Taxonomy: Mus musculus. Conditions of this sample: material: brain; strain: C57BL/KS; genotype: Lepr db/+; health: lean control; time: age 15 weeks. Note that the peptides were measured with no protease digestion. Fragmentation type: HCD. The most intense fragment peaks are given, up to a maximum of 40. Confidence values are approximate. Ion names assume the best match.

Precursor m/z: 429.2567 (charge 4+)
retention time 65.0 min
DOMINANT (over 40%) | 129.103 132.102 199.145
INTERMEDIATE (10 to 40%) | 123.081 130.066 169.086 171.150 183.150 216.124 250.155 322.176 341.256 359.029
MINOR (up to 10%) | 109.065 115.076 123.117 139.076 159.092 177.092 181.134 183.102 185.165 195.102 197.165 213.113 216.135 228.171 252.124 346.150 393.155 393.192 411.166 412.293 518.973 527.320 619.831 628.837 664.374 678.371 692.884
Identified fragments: y1 at 132.102, b2 at 228.171, b3 at 341.256, b4 at 412.293, b5 at 527.320, b11++ at 628.837, b12++ at 692.884, y12-H2O++ at 678.371, b11-H2O++ at 619.831, imm(W) at 159.092
Peptide call: KVIADNVKDWSKVVL (prob. 0.99)
Protein: Triosephosphate isomerase (Tpi1, P17751)
Protein positions: 149-163
Protein's organism: Mus musculus
Observed mass: 1712.998 Da
Residues the ladder does not order: K1-V2, N6-S11